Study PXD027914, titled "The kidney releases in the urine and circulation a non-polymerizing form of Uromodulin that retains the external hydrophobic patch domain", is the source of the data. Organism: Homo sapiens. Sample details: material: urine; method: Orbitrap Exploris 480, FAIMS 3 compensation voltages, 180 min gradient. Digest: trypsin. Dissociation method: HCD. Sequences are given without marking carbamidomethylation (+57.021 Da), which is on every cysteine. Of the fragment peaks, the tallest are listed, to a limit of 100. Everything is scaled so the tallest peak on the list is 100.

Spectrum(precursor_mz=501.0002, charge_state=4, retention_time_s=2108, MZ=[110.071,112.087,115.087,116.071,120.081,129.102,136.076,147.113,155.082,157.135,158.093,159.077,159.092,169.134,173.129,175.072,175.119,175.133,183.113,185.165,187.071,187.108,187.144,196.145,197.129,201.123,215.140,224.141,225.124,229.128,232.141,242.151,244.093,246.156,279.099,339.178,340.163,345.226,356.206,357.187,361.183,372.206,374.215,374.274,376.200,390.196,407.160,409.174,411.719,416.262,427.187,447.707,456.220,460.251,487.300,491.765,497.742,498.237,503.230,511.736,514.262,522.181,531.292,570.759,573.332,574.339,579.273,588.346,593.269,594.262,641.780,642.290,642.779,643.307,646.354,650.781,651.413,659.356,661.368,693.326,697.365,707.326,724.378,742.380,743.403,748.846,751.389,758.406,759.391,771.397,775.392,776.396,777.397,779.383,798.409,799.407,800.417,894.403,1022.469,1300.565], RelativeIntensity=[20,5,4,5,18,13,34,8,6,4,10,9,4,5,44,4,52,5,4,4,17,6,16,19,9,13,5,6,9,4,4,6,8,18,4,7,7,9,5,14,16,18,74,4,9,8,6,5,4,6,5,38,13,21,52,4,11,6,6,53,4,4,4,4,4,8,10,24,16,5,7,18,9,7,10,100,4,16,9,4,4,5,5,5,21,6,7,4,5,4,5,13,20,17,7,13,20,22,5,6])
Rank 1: LDREQHDQYN(deam)LTIQAR [99%]
Modified residues: deamidation on N10
Formula: C84H133N27O30
Bond coverage: 11 of 15
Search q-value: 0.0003
Measured neutral mass: 1999.972 Da
Peak identities: [(650.781, "b10^2"), (374.215, "y3"), (511.736, "b8^2"), (487.300, "y4"), (175.119, "y1"), (447.707, "b7^2"), (136.076, "imm(Y)"), (588.346, "y5"), (894.403, "b7"), (110.071, "imm(H)"), (246.156, "y2"), (779.383, "b6"), (187.144, "int LT-28"), (593.269, "b9^2"), (357.187, "y3-17"), (201.123, "a2"), (158.093, "y1-17"), (197.129, "int LT-18"), (390.196, "b6^2"), (244.093, "int DQ"), (751.389, "a6"), (641.780, "b10-18^2"), (748.846, "b12-18^2"), (242.151, "int IQ"), (1300.565, "b10"), (356.206, "y3-18"), (215.140, "int LT"), (112.087, "imm(R-17)"), (1022.469, "b8"), (707.326, "b11^2"), (514.262, "b4"), (279.099, "int YN(deam)"), (522.181, "int DQYN(deam)"), (229.128, "y2-17")]